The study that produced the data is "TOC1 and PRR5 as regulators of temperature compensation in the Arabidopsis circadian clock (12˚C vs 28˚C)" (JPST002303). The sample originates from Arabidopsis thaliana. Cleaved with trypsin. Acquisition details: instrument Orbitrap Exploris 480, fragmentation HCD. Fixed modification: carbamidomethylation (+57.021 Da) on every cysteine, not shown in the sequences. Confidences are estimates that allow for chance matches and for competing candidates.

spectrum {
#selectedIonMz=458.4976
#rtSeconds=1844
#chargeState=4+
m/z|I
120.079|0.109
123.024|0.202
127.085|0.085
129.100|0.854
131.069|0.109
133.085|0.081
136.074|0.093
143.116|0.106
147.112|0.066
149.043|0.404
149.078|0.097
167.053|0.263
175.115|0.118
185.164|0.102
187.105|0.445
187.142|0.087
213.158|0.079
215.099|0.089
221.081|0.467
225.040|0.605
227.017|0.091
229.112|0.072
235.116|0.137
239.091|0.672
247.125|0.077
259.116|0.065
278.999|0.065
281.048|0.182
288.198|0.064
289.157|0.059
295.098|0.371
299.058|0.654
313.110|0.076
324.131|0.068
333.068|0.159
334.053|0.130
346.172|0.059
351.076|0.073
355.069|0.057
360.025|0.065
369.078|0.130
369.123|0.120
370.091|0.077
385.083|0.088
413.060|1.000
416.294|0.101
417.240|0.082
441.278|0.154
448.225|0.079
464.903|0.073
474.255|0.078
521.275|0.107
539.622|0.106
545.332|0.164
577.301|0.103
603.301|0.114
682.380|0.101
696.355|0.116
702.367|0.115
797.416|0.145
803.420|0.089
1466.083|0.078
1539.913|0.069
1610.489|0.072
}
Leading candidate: DVKPHNVMIDHELRK, probability 90%
Modifications: none; Chemical formula: C79H131N25O23S; Calculated mass: 1829.9570 Da; Precursor error: +2.3 ppm; Intensity explained: 23%; Backbone bonds with an ion: 10 of 14; Precursor neutral mass: 1829.961 Da
Identified fragments: 129.100 y1-H2O+; 187.105 a2+; 545.332 y4+; 797.416 y6+; 696.355 y11++; 521.275 y8++; 539.622 y13+++; 577.301 b5+; 416.294 y3+; 682.380 y5+; 215.099 b2+; 147.112 y1+; 289.157 b5++; 346.172 b6++